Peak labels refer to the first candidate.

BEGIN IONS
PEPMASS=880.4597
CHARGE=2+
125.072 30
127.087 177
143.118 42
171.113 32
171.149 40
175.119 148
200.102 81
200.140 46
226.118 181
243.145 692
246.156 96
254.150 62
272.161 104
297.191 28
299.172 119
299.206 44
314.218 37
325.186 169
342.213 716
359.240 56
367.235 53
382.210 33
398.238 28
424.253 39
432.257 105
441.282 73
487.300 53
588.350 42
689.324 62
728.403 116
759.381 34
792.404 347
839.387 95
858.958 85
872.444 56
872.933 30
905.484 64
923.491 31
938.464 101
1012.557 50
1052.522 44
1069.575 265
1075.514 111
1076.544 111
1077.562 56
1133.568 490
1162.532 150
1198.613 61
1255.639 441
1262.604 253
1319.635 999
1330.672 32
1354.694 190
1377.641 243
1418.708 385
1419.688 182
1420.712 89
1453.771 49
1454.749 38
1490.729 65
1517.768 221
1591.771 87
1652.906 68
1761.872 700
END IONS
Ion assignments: internal LG-28 = 143.118, internal LG = 171.113, y1 = 175.119, b2-17 = 226.118, b2 = 243.145, y2 = 246.156, a3 = 314.218, b3-17 = 325.186, b3 = 342.213, y3 = 359.240, b4-17 = 424.253, b4 = 441.282, y4 = 487.300, y5 = 588.350, y7-64 = 728.403, y15^2 = 759.381, y7 = 792.404, y8 = 905.484, y10-64 = 1012.557, y11-64 = 1069.575, y10 = 1076.544, y11 = 1133.568, y12-64 = 1198.613, y13-64 = 1255.639, y12 = 1262.604, y13 = 1319.635, y14 = 1418.708, y15-64 = 1453.771, y15 = 1517.768
Assignment: AK[Carbamyl]VVGEGGNLGM[Oxidation]TQLAR [50%] / [Carbamyl]-AKVVGEGGNLGM[Oxidation]TQLAR [40%]
The fragments leave the site open.
Taxon: Pseudomonas aeruginosa

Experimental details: The material is from Pseudomonas aeruginosa BWHPSA046. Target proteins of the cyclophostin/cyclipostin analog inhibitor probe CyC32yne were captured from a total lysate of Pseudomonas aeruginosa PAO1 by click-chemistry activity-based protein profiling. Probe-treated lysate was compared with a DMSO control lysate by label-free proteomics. Experimental condition: strain: PAO1; material: total cell lysate; extract: streptavidin enrichment of desthiobiotin-clicked proteins. Cleaved with trypsin. These spectra were measured on Q Exactive Plus. Fragment m/z values are singly charged equivalents where a charge could be assigned, and as recorded otherwise.